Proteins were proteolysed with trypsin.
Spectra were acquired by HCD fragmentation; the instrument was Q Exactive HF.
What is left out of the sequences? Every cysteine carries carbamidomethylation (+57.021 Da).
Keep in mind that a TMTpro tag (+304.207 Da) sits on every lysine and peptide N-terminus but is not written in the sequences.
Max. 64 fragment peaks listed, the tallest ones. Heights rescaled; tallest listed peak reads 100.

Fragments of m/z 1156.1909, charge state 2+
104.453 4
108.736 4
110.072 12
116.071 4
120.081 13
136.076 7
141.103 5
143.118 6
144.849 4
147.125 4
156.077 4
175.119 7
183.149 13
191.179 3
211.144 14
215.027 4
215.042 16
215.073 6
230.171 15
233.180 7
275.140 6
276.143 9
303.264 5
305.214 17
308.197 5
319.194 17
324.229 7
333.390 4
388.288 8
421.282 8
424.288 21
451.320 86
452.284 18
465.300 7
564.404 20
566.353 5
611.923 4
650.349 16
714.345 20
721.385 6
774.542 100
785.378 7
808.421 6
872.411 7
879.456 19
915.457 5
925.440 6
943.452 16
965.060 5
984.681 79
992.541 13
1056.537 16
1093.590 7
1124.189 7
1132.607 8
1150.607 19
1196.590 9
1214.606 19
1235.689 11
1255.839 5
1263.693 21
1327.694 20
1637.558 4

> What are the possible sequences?
FM(+15.99)DASALTGIPLPLIK (confidence 0.99)

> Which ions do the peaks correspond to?
451.320 = y1, 564.404 = y2, 774.542 = y4, 984.681 = y6, 1255.839 = y9, 452.284 = b1, 714.345 = b3, 785.378 = b4, 872.411 = b5, 943.452 = b6, 1056.537 = b7, 1214.606 = b9, 1327.694 = b10, 650.349 = b3-CH4SO, 721.385 = b4-CH4SO, 808.421 = b5-CH4SO, 879.456 = b6-CH4SO, 925.440 = b6-H2O, 992.541 = b7-CH4SO, 1093.590 = b8-CH4SO, 1150.607 = b9-CH4SO, 1196.590 = b9-H2O, 1263.693 = b10-CH4SO, 424.288 = a1, 915.457 = a6, 1124.189 = parent-CH4SO++, 183.149 = internal-IP-CO, 211.144 = internal-IP, 308.197 = internal-PLP, 324.229 = internal-IPL, 421.282 = internal-IPLP, 120.081 = immonium F, 305.214 = tag ion

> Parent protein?
Cyclin-dependent kinase 2 (CDK2, P24941), residues 90 to 105.

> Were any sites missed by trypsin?
None present.